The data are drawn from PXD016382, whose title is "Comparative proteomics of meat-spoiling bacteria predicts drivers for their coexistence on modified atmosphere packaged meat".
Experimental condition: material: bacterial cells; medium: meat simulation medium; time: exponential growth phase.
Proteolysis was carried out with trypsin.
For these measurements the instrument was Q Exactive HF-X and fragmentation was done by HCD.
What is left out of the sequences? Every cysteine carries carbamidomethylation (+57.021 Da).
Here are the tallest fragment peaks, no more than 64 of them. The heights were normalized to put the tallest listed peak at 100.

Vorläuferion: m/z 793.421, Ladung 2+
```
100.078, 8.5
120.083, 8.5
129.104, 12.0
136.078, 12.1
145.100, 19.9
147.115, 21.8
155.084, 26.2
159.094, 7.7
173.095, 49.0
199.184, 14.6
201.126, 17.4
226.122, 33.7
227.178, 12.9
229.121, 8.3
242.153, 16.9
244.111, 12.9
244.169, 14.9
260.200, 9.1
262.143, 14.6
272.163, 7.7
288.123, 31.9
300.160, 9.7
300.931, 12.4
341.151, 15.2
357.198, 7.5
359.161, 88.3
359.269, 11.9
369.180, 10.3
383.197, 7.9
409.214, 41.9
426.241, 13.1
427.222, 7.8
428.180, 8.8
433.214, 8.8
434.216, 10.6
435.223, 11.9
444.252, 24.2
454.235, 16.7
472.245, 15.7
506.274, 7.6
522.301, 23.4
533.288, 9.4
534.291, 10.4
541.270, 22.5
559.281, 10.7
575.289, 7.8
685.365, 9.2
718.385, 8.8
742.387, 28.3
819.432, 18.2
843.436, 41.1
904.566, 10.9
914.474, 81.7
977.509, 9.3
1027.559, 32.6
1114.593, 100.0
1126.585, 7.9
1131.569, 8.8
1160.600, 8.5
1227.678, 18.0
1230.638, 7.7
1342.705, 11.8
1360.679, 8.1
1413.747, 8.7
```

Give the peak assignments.
147.115 [y1 +K] | 262.143 [y2 +D] | 409.214 [y3 +F] | 522.301 [y4 +I] | 685.365 [y5 +Y] | 742.387 [y6 +G] | 843.436 [y7 +T] | 914.474 [y8 +A] | 1027.559 [y9 +I] | 1114.593 [y10 +S] | 1227.678 [y11 +I] | 1342.705 [y12 +D] | 1413.747 [y13 +A] | 173.095 [b2 +AT] | 359.161 [b4 +AD] | 472.245 [b5 +I] | 559.281 [b6 +S] | 129.104 [y1-H2O] | 155.084 [b2-H2O] | 226.122 [b3-H2O] | 341.151 [b4-H2O] | 454.235 [b5-H2O] | 541.270 [b6-H2O] | 145.100 [a2] | 444.252 [a5] | 201.126 [int. IS] | 229.121 [int. DI] | 272.163 [int. SIA] | 288.123 [int. TAD] | 300.160 [int. ADI] | 120.083 [Imm-F] | 136.078 [Imm-Y]

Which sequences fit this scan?
#1 ATADISIATGYIFDK - confident, 99%
Probably co-isolated: LLAENNLTSLIDDR (2+, m/z 793.94): 227.178 [b2] | 718.385 [y6] | 819.432 [y7] | 1160.600 [y10] | 1360.679 [y12]